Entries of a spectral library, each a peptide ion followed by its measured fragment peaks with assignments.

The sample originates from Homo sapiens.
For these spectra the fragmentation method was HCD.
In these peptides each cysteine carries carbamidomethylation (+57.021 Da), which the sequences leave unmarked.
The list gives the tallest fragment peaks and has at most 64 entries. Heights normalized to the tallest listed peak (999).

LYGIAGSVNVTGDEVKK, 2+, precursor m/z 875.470
111.752 51
111.761 79
123.405 44
129.102 105 y1-H2O
133.180 57
136.076 374 imm Y
137.863 50
143.118 99
145.453 63
166.926 57
187.168 58
187.399 57
197.483 63
209.195 58
229.019 70
230.571 73
249.159 627 a2
277.154 339 b2
334.174 999 b3
405.211 126 YGIA internal
419.264 172
449.665 86
503.320 122 y4
652.343 120 y13++
776.406 149 y7
777.421 102
989.535 375 y9
1088.594 151 y10
1175.616 134 y11
1232.663 527 y12
1303.686 608 y13
Confidence in the match: very strong, 99%